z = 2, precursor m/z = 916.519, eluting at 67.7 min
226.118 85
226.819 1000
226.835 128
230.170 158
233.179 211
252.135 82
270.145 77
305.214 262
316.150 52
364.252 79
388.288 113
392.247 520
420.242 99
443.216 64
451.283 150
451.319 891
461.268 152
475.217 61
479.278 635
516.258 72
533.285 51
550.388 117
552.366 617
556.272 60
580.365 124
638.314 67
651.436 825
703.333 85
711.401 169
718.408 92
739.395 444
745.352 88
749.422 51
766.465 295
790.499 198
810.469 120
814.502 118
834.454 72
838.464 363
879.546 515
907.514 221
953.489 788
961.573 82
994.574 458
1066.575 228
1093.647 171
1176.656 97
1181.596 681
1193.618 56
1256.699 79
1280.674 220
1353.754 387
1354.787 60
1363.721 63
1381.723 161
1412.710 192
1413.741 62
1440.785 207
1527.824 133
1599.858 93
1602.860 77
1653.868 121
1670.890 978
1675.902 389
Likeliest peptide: [TMTpro]-SSPYVDLDVTK[TMTpro] - 99%
Mods: a TMTpro tag on the N-terminus and a TMTpro tag on K11
Theoretical neutral mass: 1831.0224 Da
Intensity explained: 65%
Bond coverage: 10 of 10
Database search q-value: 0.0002
Source protein: Type II secretion system protein J (Bd1588, Q6MMN8)
Protein positions: 184-194
Observed mass: 1831.023 Da
Peaks accounted for:
226.118 85 = ?
226.819 1000 = ?
226.835 128 = ?
230.170 158 = ?
233.179 211 = ?
252.135 82 = ?
270.145 77 = ?
305.214 262 = tag ion
316.150 52 = internal-DVT
364.252 79 = a1
388.288 113 = ?
392.247 520 = b1
420.242 99 = ?
443.216 64 = internal-VDLD
451.283 150 = a2
451.319 891 = y1
461.268 152 = b2-H2O
475.217 61 = internal-PYVD
479.278 635 = b2
516.258 72 = ?
533.285 51 = ?
550.388 117 = ?
552.366 617 = y2
556.272 60 = ?
580.365 124 = ?
638.314 67 = ?
651.436 825 = y3
703.333 85 = internal-PYVDLD
711.401 169 = a4
718.408 92 = ?
739.395 444 = b4
745.352 88 = ?
749.422 51 = ?
766.465 295 = y4
790.499 198 = ?
810.469 120 = a5
814.502 118 = ?
834.454 72 = ?
838.464 363 = b5
879.546 515 = y5
907.514 221 = parent-H2O^2+
953.489 788 = b6
961.573 82 = ?
994.574 458 = y6
1066.575 228 = b7
1093.647 171 = y7
1176.656 97 = ?
1181.596 681 = b8
1193.618 56 = ?
1256.699 79 = y8
1280.674 220 = b9
1353.754 387 = y9
1354.787 60 = ?
1363.721 63 = b10-H2O
1381.723 161 = b10
1412.710 192 = ?
1413.741 62 = ?
1440.785 207 = y10
1527.824 133 = ?
1599.858 93 = ?
1602.860 77 = ?
1653.868 121 = ?
1670.890 978 = ?
1675.902 389 = ?

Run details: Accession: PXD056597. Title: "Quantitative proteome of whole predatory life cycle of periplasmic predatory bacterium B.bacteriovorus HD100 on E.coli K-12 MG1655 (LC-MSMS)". Material from Bdellovibrio bacteriovorus HD100 was analysed. Conditions of this sample: strain: HD100 and K-12 MG1655; material: cell pellet; genotype: wild type; medium: Ca/HEPES buffer. Proteolytic enzyme: trypsin. MS used: Orbitrap Fusion Lumos.